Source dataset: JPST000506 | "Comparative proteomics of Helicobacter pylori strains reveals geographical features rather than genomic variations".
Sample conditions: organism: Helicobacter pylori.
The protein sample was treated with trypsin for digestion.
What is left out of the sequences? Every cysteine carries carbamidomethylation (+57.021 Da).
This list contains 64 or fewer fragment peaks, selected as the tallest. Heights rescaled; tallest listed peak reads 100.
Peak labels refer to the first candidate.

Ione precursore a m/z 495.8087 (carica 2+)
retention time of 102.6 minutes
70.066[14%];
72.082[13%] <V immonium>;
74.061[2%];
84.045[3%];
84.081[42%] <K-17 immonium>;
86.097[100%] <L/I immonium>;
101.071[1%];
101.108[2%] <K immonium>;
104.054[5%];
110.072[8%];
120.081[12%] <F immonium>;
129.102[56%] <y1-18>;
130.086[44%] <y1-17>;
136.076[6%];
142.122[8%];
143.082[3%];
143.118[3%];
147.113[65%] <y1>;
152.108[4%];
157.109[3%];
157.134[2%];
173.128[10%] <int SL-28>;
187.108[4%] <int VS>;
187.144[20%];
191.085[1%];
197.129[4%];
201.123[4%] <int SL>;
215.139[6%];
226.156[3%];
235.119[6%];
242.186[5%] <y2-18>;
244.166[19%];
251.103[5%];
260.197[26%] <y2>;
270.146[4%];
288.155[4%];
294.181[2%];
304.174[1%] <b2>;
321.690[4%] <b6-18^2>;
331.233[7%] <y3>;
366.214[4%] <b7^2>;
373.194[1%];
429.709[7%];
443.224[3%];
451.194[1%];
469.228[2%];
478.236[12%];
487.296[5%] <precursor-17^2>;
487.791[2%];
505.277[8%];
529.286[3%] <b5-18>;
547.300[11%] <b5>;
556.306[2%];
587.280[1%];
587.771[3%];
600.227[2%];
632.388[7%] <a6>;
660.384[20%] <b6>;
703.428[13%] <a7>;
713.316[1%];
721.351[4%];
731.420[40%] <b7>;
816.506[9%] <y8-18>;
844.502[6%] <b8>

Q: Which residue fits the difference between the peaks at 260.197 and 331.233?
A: Observed 71.036, residue mass 71.037, matched to alanine (A).

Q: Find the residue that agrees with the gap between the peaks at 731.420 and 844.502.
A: A residue mass of 113.084, that of leucine or isoleucine (L/I), matches the observed gap of 113.082.

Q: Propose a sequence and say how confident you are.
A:
#1 RFGVSLALK (confidence 0.99)

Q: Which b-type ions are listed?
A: b2, b5, b6, b7 and b8.

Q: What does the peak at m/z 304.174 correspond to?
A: The signal at m/z 304.174 corresponds to b2, namely the first 2 residues (RF), charge 1+.